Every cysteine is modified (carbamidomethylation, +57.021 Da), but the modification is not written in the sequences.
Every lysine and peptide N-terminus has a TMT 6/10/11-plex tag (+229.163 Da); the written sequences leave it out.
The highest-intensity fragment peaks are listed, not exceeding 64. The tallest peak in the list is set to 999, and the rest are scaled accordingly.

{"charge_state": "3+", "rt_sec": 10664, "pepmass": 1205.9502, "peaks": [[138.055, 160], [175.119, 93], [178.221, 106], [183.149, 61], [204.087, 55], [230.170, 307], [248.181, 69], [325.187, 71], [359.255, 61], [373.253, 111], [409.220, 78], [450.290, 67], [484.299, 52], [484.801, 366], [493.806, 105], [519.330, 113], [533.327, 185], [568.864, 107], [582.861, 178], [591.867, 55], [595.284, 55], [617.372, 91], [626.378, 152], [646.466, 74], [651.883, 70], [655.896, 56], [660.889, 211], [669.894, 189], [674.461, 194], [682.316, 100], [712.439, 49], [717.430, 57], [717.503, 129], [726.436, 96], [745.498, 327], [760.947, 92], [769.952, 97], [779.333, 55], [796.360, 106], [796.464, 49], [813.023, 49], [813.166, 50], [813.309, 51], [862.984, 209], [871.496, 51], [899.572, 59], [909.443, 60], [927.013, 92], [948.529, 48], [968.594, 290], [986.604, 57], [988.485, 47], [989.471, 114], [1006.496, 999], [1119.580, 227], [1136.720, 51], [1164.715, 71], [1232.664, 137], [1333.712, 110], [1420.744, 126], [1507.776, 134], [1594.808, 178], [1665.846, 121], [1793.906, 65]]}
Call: SKAPGS(ph)PVSSLSADQASSSTLLPLNSGEFSR (very likely) or SKAPGSPVS(ph)SLSADQASSSTLLPLNSGEFSR (long shot)
Modified residues: phosphorylation on S6
Molecular formula: C146[13C]8H254N39[15N]2O56P
Backbone bonds with an ion: 18 of 30
From protein: Tether containing UBX domain for GLUT4 (Aspscr1, Q8VBT9)
Residues: 188-218
Neutral mass: 3614.829 Da
Order taken from the database: S1-K2, P4-G5, S6-D14, G27-E28, F29-S30
Identified fragments for the leading candidate: y1 at 175.119; y3 at 409.220; y5 at 595.284; y6 at 682.316; y7 at 796.360; y8 at 909.443; y9 at 1006.496; y10 at 1119.580; y11 at 1232.664; y12 at 1333.712; y13 at 1420.744; y14 at 1507.776; y15 at 1594.808; y16 at 1665.846; y17 at 1793.906; b2 at 674.461; b3 at 745.498; b3++ at 373.253; b5 at 899.572; b5++ at 450.290; y7-NH3 at 779.333; y9-H2O at 988.485; y9-NH3 at 989.471; b6-H3PO4 at 968.594; b6-H3PO4++ at 484.801; b7-H3PO4++ at 533.327; b8-H3PO4 at 1164.715; b8-H3PO4++ at 582.861; b9-H3PO4++ at 626.378; b10-H3PO4++ at 669.894; b11-H3PO4++ at 726.436; b12-H3PO4++ at 769.952; b14-H3PO4++ at 862.984; b15-H3PO4++ at 927.013; a2 at 646.466; a3 at 717.503; int(PLN) at 325.187; intact tag at 230.170

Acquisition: The biological material was derived from Mus musculus. Sample conditions: strain: mouse embryonic fibroblasts; material: cells; medium: 25 mM glucose medium; extract: Fe-NTA phosphopeptide enrichment; mixed genotypes: IRE1 knockout and IRE1 knockout with IRE1-HA re-expression. Peptides were produced with trypsin as the protease. Run on Orbitrap Fusion Lumos, fragmented with HCD.